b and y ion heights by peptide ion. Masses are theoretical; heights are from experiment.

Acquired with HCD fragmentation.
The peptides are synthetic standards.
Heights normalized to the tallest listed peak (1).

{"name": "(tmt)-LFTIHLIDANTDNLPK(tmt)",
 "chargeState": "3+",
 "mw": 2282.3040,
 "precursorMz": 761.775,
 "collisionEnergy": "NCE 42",
 "productMz": [473.328,704.454,421.260,591.370,376.276,477.802,591.858,841.513,490.323,343.254,700.456,586.413,815.482,534.344,954.597,237.168,627.376,684.398,916.530,1030.573,1182.708,1216.637],
 "I": [1.00,0.85,0.69,0.50,0.18,0.17,0.17,0.15,0.11,0.09,0.08,0.06,0.04,0.03,0.03,0.02,0.02,0.02,0.02,0.02,0.01,0.01],
 "label": ["y2","b4","b5^2","b3","y1","b6^2","b8^2","b5","b2","b1","y4","y3","y5","b7^2","b6","y2^2","b9^2","b10^2","y6","y7","b8","y9"]}

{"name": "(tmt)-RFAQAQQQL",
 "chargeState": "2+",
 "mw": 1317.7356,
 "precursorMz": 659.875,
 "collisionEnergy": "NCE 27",
 "productMz": [594.328,530.298,931.531,1059.590,260.160,466.269,386.271,388.219,732.435,803.473,366.721,132.102],
 "I": [1.00,0.38,0.15,0.14,0.10,0.08,0.07,0.07,0.07,0.06,0.03,0.01],
 "label": ["b8^2","b7^2","b6","b7","y2","b6^2","b1","y3","b4","b5","b4^2","y1"]}

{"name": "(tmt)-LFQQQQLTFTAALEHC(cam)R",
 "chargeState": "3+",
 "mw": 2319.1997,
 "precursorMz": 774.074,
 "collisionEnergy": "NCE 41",
 "productMz": [618.381,490.323,343.254,746.440,874.498,472.209,957.457,856.409,175.119,785.372,1002.557,1205.573,1104.526,601.251,335.150,714.335,1318.657,1115.641,393.190,1216.689,1446.716,236.608,357.671,428.708],
 "I": [1.00,0.96,0.60,0.58,0.38,0.36,0.26,0.25,0.23,0.23,0.23,0.21,0.19,0.17,0.16,0.15,0.08,0.05,0.03,0.03,0.03,0.02,0.01,0.01],
 "label": ["b3","b2","b1","b4","b5","y3","y8","y7","y1","y6","b6","y10","y9","y4","y2","y5","y11","b7","y6^2","b8","y12","y3^2","y5^2","y7^2"]}

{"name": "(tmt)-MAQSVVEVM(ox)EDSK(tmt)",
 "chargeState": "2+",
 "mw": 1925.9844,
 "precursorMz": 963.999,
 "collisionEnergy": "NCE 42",
 "productMz": [647.338,463.308,361.211,560.306,746.407,432.248,974.518,376.276,845.475,578.335,707.377,1073.586],
 "I": [1.00,0.95,0.85,0.78,0.65,0.61,0.42,0.41,0.41,0.16,0.12,0.08],
 "label": ["b4","y2","b1","b3","b5","b2","b7","y1","b6","y3","y4","b8"]}

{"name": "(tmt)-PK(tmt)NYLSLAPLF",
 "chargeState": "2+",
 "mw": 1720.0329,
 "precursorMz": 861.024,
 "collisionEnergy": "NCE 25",
 "productMz": [673.416,376.223,778.484,1345.824,637.897,447.260,721.942,1274.787,581.355,537.839,279.170,1074.671,1161.703],
 "I": [1.00,0.31,0.29,0.24,0.19,0.06,0.06,0.06,0.05,0.03,0.02,0.02,0.02],
 "label": ["b8^2","y3","b10^2","b8","b7^2","y4","b9^2","b7","b6^2","b5^2","y2","b5","b6"]}

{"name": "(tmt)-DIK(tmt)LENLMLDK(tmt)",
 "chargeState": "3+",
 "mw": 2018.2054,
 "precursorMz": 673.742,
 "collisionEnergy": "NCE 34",
 "productMz": [642.900,586.358,376.276,529.337,708.420,604.387,735.427,822.476,491.303,345.197,464.815,408.273,764.962,838.015,962.554,848.511,781.473,458.281,1091.597,1057.666,1204.681,815.539,928.623,1171.709],
 "I": [1.00,0.79,0.78,0.73,0.62,0.48,0.38,0.36,0.33,0.23,0.22,0.18,0.18,0.16,0.13,0.09,0.07,0.06,0.04,0.02,0.02,0.01,0.01,0.01],
 "label": ["b7^2","b6^2","y1","b5^2","b8^2","y3","y4","b10^2","y2","b1","b4^2","b3^2","b9^2","y10^2","y6","y5","y9^2","b2","y7","b5","y8","b3","b4","b6"]}

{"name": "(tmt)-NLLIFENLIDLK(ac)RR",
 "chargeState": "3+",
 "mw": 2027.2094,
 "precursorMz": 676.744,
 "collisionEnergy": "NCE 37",
 "productMz": [307.708,683.465,570.381,175.119,457.297,344.213,535.327,830.534,614.410,959.576,1073.619,729.437,927.556,786.467,843.009,365.222,478.306,673.383,729.925,421.764,842.521,1186.703,1414.814,251.166,331.220,599.849,501.326],
 "I": [1.00,0.77,0.63,0.35,0.35,0.22,0.21,0.18,0.16,0.15,0.14,0.07,0.07,0.06,0.06,0.05,0.05,0.05,0.05,0.03,0.03,0.03,0.03,0.02,0.02,0.02,0.01],
 "label": ["y4^2","b4","b3","y1","b2","b1","y8^2","b5","y4","b6","b7","y5","b13^2","y12^2","y13^2","y5^2","y7^2","y10^2","y11^2","y6^2","y6","b8","b10","y3^2","y2","y9^2","y3"]}